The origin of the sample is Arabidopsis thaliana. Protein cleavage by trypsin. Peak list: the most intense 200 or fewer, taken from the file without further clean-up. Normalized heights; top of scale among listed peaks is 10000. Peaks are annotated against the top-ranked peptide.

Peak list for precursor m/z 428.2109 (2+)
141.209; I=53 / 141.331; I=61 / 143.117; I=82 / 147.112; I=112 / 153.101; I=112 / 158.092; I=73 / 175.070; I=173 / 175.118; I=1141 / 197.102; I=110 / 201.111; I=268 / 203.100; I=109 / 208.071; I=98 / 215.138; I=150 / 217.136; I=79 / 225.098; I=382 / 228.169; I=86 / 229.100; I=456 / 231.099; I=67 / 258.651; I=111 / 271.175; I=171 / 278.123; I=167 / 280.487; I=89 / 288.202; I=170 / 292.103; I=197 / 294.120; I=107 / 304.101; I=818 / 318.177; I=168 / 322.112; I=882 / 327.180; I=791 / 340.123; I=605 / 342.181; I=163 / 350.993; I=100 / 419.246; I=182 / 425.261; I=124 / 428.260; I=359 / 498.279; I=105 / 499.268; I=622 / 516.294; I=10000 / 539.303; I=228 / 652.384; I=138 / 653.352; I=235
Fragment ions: y1 at 175.118, y2 at 288.202, y3 at 419.246, y4 at 516.294, y4++ at 258.651, y5 at 653.352, y5++ at 327.180, b3 at 340.123, y1-NH3 at 158.092, y2-NH3 at 271.175, y4-NH3 at 499.268, b3-H2O at 322.112, a2 at 175.070, internal SH-CO at 197.102, internal SH at 225.098, internal PM at 229.100, internal PML at 342.181
Best match: DSHPMLR
Conf.: firm
Could also be: none in contention
Theoretical neutral mass: 854.4069 Da
Matched intensity: 81%
Precursor neutral mass: 854.407 Da